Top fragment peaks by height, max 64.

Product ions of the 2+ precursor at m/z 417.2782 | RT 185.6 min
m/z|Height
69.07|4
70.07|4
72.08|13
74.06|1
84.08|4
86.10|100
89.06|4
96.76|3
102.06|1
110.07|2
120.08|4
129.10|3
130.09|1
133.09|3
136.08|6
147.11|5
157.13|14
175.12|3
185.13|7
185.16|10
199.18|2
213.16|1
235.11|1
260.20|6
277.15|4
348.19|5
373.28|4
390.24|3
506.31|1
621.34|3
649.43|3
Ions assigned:
m/z 147.11: y1 +K
m/z 260.20: y2 +L
m/z 373.28: y3 +I
m/z 649.43: y5 +YL
m/z 185.13: b2 +IA
m/z 348.19: b3 +Y
m/z 129.10: y1-H2O
m/z 130.09: y1-NH3
m/z 157.13: a2
m/z 235.11: int. AY
m/z 277.15: int. YL
m/z 390.24: int. YLI
m/z 84.08: immonium K-NH3
m/z 86.10: immonium L/I
m/z 136.08: immonium Y
Candidate sequences:
1) IAYLILK	0.50
2) IAYIIIK	0.50
Leucine and isoleucine cannot be told apart here.
Observed mass: 832.542 Da

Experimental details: Sample origin: Trichoplax sp. H2. The digest was prepared with trypsin. Data were collected with HCD fragmentation on Q Exactive.